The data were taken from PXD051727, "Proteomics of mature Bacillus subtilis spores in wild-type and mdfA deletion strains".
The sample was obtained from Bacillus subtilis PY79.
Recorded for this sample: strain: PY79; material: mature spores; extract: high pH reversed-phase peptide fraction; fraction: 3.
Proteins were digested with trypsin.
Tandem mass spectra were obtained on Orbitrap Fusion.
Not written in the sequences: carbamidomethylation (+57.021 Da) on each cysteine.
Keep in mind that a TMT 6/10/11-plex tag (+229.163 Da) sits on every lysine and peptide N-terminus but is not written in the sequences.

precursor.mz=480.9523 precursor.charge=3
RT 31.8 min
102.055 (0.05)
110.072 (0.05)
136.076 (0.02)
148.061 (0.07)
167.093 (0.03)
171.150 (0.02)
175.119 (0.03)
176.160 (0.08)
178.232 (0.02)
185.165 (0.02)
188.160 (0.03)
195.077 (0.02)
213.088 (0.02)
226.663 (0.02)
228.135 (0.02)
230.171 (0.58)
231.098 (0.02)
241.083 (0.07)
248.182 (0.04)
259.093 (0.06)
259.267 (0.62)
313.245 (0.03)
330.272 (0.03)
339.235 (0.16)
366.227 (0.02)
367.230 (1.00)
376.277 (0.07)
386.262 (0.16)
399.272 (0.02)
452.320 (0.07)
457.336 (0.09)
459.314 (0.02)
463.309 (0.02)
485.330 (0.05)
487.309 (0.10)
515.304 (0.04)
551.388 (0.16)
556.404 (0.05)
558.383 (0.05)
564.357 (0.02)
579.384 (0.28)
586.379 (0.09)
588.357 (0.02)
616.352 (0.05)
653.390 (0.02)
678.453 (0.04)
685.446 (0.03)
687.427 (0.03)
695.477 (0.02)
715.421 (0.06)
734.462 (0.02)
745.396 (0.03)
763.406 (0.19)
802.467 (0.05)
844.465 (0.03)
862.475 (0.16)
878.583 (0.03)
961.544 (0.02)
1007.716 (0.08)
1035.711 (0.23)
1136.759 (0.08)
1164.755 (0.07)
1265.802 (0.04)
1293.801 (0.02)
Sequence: HIVVKEEE
Probability: 99%
Alternatives: none
Modifications: only the fixed ones
Precursor mass error: -2.7 ppm
Intensity explained: 69%
Backbone bonds with an ion: 7 of 7
Protein match: Small ribosomal subunit protein bS6 (rpsF, P21468)
Residues: 88-95
Protein's organism: Bacillus subtilis
Neutral mass: 1439.835 Da
Peaks accounted for: {"imm E": 102.055, "imm H": 110.072, "y1": 148.061, "tag ion": 230.171, "y2-H2O": 259.093, "a1": 339.235, "b1": 367.230, "a2": 452.320, "int VK": 457.336, "int KE-CO": 459.314, "int KE": 487.309, "a3": 551.388, "int VVK": 556.404, "b3": 579.384, "int VKE": 586.379, "int KEE": 616.352, "b4": 678.453, "int VVKE": 685.446, "int VKEE": 715.421, "y4-H2O": 745.396, "y4": 763.406, "y5-H2O": 844.465, "y5": 862.475, "y6": 961.544, "a5": 1007.716, "b5": 1035.711, "a6": 1136.759, "b6": 1164.755, "a7": 1265.802, "b7": 1293.801}